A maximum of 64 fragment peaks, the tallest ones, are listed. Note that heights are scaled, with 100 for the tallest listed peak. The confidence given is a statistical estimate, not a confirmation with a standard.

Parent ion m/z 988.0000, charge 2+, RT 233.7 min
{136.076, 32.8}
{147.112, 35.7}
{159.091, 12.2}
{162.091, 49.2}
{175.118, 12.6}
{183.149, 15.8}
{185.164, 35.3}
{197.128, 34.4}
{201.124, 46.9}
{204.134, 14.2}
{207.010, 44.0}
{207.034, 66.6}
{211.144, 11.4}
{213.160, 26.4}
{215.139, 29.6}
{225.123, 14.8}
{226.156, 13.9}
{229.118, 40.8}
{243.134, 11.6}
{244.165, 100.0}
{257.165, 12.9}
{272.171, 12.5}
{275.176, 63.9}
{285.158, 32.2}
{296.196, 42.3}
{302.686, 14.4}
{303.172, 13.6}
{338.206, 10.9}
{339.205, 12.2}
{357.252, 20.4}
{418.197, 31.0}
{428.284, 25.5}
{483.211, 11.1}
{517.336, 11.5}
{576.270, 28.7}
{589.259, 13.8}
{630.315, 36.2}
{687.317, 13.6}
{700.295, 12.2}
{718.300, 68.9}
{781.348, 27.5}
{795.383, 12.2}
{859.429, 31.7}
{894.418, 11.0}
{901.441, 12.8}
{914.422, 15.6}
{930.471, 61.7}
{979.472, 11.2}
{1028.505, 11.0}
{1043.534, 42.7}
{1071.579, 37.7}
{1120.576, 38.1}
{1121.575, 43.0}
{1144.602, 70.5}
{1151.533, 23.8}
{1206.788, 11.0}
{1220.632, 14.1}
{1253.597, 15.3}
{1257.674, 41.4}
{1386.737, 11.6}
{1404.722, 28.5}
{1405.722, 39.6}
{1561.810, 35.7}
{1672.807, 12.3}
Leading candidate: [Acetyl]-FLDGNELTLADC[Carbamidomethyl]NLLPK
Est. probability: 0.99
Competing matches: none
Bonds covered: 10 of 16
Protein: Chloride intracellular channel protein 1 (CLIC1, O00299)
Residues: 167-183
Taxon: Homo sapiens
Precursor neutral mass: 1973.985 Da
Residues the ladder does not order: F1-L2, G4-N5, T8-L9, D11-L14
Peak assignments:
  147.112 y1
  162.091 a1
  226.156 y2-H2O
  244.165 y2
  275.176 a2
  285.158 b2-H2O
  303.172 b2
  357.252 y3
  418.197 b3
  589.259 b5
  700.295 b6-H2O
  718.300 b6
  859.429 y7
  914.422 b8-H2O
  930.471 y8
  979.472 precursor-NH3++
  1028.505 b9-NH3
  1144.602 y10
  1257.674 y11
  1386.737 y12
  1672.807 y15

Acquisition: Sample origin: Homo sapiens. The sample: strain: OVISE; material: cultured cells; genotype: ARID1A mutant with tet-inducible wild-type ARID1A; treatment: vehicle (DMSO); time: 96 h; medium: RPMI 1640 with 10% fetal calf serum. The digest was prepared with trypsin. Fragmented using HCD.